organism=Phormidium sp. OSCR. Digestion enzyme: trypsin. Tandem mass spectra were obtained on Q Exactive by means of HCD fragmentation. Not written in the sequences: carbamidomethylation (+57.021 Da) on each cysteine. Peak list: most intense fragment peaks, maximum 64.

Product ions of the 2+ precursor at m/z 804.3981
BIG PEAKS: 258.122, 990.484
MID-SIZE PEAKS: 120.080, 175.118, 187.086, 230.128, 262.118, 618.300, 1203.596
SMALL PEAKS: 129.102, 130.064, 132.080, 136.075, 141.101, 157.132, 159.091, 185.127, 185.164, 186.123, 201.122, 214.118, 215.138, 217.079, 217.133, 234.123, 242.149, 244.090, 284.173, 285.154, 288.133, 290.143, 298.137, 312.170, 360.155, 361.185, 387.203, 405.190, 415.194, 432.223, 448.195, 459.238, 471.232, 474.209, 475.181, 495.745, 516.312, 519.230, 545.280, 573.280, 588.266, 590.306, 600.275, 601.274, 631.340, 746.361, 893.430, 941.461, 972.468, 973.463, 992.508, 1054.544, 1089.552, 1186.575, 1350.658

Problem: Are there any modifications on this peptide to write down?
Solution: No.

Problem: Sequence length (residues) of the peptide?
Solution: A total of 13 residues.

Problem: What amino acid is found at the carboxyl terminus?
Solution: Arginine (R).

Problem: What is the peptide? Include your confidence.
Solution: AWFNVPFDDIIDR (secure)

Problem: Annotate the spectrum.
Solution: y1 at 175.118, y2 at 290.143, y4 at 516.312, y5 at 631.340, y6 at 746.361, y7 at 893.430, y8 at 990.484, y8^2+ at 495.745, y9 at 1089.552, y9^2+ at 545.280, y10 at 1203.596, y11 at 1350.658, b2 at 258.122, b3 at 405.190, b4 at 519.230, b5 at 618.300, y8-H2O at 972.468, y8-NH3 at 973.463, y10-NH3 at 1186.575, b5-NH3 at 601.274, a2 at 230.128, a5 at 590.306, internal-NV-CO at 186.123, internal-NV at 214.118, internal-FN-CO at 234.123, internal-FN at 262.118, internal-PFD at 360.155, internal-FNV at 361.185, internal-WFN at 448.195, internal-PFDD at 475.181, internal-PFDDI at 588.266, Imm-F at 120.080, Imm-W at 159.091